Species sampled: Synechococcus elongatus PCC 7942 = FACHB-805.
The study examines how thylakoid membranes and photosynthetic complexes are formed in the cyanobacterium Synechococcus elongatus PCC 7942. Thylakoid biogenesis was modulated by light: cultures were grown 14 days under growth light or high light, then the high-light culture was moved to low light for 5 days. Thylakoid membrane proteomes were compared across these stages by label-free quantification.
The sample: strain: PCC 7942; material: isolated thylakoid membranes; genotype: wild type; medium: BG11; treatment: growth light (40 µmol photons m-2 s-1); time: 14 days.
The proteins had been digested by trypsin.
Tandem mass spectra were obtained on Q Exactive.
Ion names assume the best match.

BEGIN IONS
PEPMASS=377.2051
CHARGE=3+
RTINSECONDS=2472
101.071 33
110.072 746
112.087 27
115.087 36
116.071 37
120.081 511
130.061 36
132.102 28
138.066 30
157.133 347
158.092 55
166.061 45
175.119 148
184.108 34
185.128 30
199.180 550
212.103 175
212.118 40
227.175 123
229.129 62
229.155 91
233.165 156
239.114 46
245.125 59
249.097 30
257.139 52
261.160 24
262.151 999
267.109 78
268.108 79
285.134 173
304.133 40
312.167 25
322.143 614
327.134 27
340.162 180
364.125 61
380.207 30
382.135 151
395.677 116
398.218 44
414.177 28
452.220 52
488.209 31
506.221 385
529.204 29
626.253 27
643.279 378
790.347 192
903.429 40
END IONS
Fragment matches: immonium H (110.072) | immonium R-NH3 (112.087) | immonium F (120.081) | y1-NH3 (158.092) | y1 (175.119) | a2 (199.180) | b2 (227.175) | int(LF-CO) (233.165) | int(HE-CO) (239.114) | y2-NH3 (245.125) | int(HE-H2O) (249.097) | int(FH-CO) (257.139) | int(LF) (261.160) | y2 (262.151) | int(HE) (267.109) | int(FH) (285.134) | y5²⁺ (322.143) | int(HED-H2O) (364.125) | int(HED) (382.135) | y6²⁺ (395.677) | int(LFH) (398.218) | int(FHE) (414.177) | y7²⁺ (452.220) | y4-H2O (488.209) | y4 (506.221) | int(FHED) (529.204) | y5-NH3 (626.253) | y5 (643.279) | y6 (790.347) | y7 (903.429)
Peptide call: LILFHEDSR, 99%
Modifications: none; Elemental formula: C51H80N14O15; Monoisotopic mass: 1128.5928 Da; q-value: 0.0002; Source protein: Chaperonin GroEL 2 (groEL2, Q5N3T6); Residues: 4-12; Protein's organism: Synechococcus sp.; Precursor neutral mass: 1128.593 Da; Order not fixed by the main ion series: E6-D7